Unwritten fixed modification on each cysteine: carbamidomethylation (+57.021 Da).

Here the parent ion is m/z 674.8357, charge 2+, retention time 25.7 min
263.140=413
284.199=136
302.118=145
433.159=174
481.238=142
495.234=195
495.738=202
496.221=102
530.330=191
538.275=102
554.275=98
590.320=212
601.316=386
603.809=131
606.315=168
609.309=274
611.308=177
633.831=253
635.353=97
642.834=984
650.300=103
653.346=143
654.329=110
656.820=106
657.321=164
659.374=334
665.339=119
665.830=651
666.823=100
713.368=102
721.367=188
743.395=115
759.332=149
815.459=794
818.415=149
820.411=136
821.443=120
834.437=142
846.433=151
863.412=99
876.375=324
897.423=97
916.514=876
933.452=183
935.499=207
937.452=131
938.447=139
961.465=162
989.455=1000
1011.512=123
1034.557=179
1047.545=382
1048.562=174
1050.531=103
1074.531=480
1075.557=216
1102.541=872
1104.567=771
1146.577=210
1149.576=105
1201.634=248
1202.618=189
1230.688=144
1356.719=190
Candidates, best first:
* M[Oxidation]PGMTGVELLER, 99%
Modified residues: oxidation on M1
Elemental formula: C56H97N15O19S2
Share of listed intensity explained: 37%
Bond coverage: 7 of 11
From protein: histidine kinase (asgA, Q1D8Y4)
Measured neutral mass: 1347.657 Da
Order taken from the database: G6-V7, L9-R12
Fragment ions: 302.118: b3 | 433.159: b4 | 530.330: y4 | 601.316: y11^2 | 642.834: p-CH4SO^2 | 659.374: y5 | 665.830: p-H2O^2 | 815.459: y7 | 916.514: y8 | 1047.545: y9 | 1104.567: y10 | 1201.634: y11

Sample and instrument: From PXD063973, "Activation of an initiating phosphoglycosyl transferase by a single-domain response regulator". Species: Myxococcus xanthus DK 1622. Experimental condition: strain: DK1622 background; material: cells. Proteins were cut into peptides with trypsin. Precursors were fragmented using HCD; instrument: Orbitrap Exploris 480.